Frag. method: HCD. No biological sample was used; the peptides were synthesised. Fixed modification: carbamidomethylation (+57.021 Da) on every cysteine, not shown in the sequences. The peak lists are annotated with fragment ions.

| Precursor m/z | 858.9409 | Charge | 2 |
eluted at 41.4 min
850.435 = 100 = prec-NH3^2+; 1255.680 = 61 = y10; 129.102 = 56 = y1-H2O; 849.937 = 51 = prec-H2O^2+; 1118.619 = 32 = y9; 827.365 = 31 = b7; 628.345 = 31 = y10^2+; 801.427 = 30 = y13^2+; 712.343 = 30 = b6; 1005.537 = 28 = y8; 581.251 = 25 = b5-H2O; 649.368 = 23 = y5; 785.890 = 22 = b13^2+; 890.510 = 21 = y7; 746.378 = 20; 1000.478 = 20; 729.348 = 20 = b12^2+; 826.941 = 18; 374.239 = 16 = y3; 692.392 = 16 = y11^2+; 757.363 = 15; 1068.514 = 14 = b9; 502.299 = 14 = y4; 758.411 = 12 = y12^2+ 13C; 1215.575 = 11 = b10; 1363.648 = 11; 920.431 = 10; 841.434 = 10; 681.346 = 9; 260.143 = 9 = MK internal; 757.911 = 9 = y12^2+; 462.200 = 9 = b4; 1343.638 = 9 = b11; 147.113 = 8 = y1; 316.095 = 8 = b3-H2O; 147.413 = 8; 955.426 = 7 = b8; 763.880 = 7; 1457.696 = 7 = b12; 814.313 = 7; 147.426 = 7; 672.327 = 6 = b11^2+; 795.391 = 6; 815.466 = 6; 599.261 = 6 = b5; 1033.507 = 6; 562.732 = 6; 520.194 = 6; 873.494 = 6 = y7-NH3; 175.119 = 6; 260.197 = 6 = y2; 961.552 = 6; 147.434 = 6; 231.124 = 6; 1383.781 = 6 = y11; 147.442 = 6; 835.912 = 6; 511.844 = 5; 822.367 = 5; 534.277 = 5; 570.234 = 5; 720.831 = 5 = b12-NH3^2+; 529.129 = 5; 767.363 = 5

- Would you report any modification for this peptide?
  Modifications to report: none.

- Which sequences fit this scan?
  DSMKHLDQIFQNLK
ID confidence: high

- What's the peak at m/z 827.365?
  Assignment for m/z 827.365: b7, i.e. the first 7 residues (DSMKHLD), charge 1+.

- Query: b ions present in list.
  b4, b5, b6, b7, b8, b9, b10, b11, b12 and b13.

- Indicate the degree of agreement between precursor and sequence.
  The expected m/z is 858.9405, making the error +0.4 ppm.